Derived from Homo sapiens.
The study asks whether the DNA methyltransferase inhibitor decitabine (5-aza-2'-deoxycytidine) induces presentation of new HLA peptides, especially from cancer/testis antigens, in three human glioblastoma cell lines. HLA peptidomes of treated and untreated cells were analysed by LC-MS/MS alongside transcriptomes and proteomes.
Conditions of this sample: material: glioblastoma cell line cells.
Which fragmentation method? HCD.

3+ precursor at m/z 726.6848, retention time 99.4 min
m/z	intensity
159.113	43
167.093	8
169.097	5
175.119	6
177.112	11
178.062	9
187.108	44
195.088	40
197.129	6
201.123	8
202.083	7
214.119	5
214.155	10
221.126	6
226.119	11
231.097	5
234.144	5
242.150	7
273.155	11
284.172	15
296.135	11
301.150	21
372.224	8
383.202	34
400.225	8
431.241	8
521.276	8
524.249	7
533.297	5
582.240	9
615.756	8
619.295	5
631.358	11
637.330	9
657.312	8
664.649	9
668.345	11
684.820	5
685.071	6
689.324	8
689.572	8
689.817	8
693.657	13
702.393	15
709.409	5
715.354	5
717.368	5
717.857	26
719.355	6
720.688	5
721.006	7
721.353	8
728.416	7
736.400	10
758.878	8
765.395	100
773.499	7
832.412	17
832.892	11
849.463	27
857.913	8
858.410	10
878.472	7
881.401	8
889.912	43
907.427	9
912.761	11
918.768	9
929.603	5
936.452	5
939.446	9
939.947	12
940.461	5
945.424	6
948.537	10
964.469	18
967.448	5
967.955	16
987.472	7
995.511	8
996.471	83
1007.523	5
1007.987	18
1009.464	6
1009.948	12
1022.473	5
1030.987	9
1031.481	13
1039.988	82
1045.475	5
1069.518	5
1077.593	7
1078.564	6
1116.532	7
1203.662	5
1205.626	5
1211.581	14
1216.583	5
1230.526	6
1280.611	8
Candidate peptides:
#1 VSGGVDM(+15.99)SSHQEVFASLFHK: 99%
PTMs: oxidation on M7 | Calculated monoisotopic mass: 2177.0212 Da | Mass error: +5.2 ppm | Matched intensity: 53% | Bond coverage: 15 of 19 | From protein: Inverted formin-2 (INF2, Q27J81) | Precursor neutral mass: 2177.033 Da
Identified fragments: 284.17 y2 | 431.24 y3 | 631.36 y5 | 702.39 y6 | 849.46 y7 | 948.54 y8 | 1205.63 y10 | 715.35 y12 2+ | 758.88 y13 2+ | 832.41 y14 2+ | 889.91 y15 2+ | 939.45 y16 2+ | 967.96 y17 2+ | 996.47 y18 2+ | 664.65 y18 3+ | 1039.99 y19 2+ | 693.66 y19 3+ | 187.11 b2 | 301.15 b4 | 400.23 b5 | 1230.53 b12 | 615.76 b12 2+ | 857.91 y15-CH4SO 2+ | 881.40 y15-NH3 2+ | 964.47 y18-CH4SO 2+ | 987.47 y18-H2O 2+ | 1007.99 y19-CH4SO 2+ | 1030.99 y19-H2O 2+ | 1031.48 y19-NH3 2+ | 169.10 b2-H2O | 226.12 b3-H2O | 159.11 a2 | 273.16 a4 | 372.22 a5 | 720.69 p-H2O 3+ | 721.01 p-NH3 3+ | 201.12 internal SL | 202.08 internal SGG | 214.12 internal GGV | 858.41 y15-CH4SO 2+ 13C | 939.95 y16 2+ 13C